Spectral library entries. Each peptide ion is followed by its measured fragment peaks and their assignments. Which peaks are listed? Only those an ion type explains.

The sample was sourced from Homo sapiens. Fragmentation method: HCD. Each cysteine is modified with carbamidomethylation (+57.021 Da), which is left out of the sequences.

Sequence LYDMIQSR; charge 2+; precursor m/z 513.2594
> {136.08, 43} = imm Y
> {175.12, 3} = y1
> {219.08, 2} = internal DM-CO
> {247.07, 2} = internal DM
> {249.16, 42} = a2
> {262.15, 2} = y2
> {277.15, 4} = b2
> {279.10, 2} = internal YD
> {390.21, 9} = y3
> {392.18, 12} = b3
> {503.29, 15} = y4
> {634.33, 33} = y5
> {749.36, 100} = y6
> {912.42, 24} = y7
Estimated confidence: 99%

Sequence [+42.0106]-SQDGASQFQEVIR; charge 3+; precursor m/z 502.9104
> {198.09, 17} = internal SQ-H2O
> {216.10, 27} = internal SQ
> {240.10, 40} = b2-H2O
> {244.09, 31} = internal QD
> {271.18, 8} = y2-NH3
> {276.13, 12} = internal QF
> {288.20, 27} = y2
> {301.11, 8} = internal QDG
> {313.68, 13} = y5-H2O 2+
> {355.12, 12} = b3-H2O
> {373.14, 12} = b3
> {387.27, 41} = y3
> {412.15, 7} = b4-H2O
> {430.16, 30} = b4
> {451.25, 11} = y7-H2O 2+
> {501.19, 15} = b5
> {516.31, 92} = y4
> {570.22, 7} = b6-H2O
> {626.36, 10} = y5-H2O
> {627.34, 30} = y5-NH3
> {644.37, 96} = y5
> {774.42, 9} = y6-NH3
> {791.44, 100} = y6
> {902.47, 11} = y7-NH3
> {919.50, 14} = y7
> {1006.53, 21} = y8
Estimated confidence: 99%